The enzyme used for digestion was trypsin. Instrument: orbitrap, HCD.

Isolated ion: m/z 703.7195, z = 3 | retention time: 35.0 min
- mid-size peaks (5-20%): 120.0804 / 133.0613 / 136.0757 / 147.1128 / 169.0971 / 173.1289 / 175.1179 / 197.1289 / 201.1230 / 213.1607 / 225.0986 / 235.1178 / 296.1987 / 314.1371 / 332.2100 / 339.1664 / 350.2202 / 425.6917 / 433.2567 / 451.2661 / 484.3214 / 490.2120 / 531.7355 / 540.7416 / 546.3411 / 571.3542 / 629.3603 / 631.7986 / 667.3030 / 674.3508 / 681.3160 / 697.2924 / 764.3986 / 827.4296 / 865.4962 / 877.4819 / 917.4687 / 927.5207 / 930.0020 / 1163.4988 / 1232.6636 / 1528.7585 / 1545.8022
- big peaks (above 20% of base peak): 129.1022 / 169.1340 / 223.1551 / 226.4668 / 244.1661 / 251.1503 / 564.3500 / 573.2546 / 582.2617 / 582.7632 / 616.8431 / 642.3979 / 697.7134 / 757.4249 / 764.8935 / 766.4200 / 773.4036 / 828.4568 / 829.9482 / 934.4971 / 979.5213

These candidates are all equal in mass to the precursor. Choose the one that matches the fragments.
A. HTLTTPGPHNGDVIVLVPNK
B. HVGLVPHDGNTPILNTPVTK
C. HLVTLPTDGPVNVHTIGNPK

Which one? C, HLVTLPTDGPVNVHTIGNPK.

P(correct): 99%
Peak assignments:
129.10,y1-H2O
147.11,y1
169.13,int(PV-CO)
173.13,int(VT-CO)
197.13,int(PV)
201.12,int(VT)
213.16,int(LV)
223.16,a2
244.17,y2
251.15,b2
314.14,int(PTD)
332.21,b3-H2O
350.22,b3
451.27,b4
546.34,b5-H2O
564.35,b5
616.84,y12^2
629.36,y6
674.35,y13^2
697.71,p-H2O^3
764.40,y15-H2O^2
764.89,y15-NH3^2
766.42,y7
773.40,y15^2
829.95,y16^2
865.50,y8
877.48,b8
930.00,y18^2
934.50,b9
979.52,y9
1232.66,y12
1528.76,y15-NH3
1545.80,y15